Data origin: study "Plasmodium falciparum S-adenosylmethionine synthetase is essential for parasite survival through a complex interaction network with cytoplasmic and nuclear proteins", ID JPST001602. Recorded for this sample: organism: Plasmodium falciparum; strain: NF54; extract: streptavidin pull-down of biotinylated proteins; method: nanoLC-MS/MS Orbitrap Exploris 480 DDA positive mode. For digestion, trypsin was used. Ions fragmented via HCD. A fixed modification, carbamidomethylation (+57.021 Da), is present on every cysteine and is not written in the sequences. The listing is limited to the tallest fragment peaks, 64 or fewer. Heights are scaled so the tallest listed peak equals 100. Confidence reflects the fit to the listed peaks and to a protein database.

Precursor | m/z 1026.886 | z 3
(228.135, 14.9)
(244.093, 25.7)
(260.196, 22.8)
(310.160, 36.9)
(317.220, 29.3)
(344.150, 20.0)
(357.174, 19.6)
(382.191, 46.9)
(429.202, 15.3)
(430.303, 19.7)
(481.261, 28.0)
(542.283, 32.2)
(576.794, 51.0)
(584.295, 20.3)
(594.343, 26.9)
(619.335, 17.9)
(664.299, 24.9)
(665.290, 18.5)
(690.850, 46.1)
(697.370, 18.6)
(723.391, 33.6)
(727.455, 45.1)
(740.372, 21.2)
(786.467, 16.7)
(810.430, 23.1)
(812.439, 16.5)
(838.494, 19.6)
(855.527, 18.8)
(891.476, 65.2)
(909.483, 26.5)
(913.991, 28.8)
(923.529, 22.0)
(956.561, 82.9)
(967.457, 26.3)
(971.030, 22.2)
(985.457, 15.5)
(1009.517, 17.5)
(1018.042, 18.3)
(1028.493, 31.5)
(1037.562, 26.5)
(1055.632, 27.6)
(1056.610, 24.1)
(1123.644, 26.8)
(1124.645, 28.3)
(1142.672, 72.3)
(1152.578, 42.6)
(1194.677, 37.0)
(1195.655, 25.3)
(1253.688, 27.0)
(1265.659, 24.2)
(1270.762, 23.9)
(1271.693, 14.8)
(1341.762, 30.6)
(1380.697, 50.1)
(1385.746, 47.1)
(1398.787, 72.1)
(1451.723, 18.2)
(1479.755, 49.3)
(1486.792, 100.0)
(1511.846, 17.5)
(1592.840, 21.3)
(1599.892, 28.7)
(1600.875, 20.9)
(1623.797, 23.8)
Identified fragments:
228.135  internal-VQ
244.093  internal-QD
260.196  y2
382.191  b3
481.261  b4
576.794  b10^2
594.343  b5
690.850  b12^2
697.370  internal-TQK[+226.0776]I
723.391  b6
727.455  y4
740.372  b13^2
810.430  b7
838.494  y5-17
855.527  y5
891.476  b8-18
909.483  b8
956.561  y6
1037.562  b9
1055.632  y7
1124.645  y8-18
1142.672  y8
1152.578  b10
1253.688  y9-17
1265.659  b11
1380.697  b12
1385.746  y10
1479.755  b13
1486.792  y11
1592.840  b14
1599.892  y12
Proposed sequence: MIHVIESVQDIDVITDQSVTQK[+226.0776]ILK - 0.90
PTMs: biotinylation on K22; Monoisotopic mass: 3077.6141 Da; Explained intensity: 59%; Backbone bonds with an ion: 19 of 24; Measured neutral mass: 3077.636 Da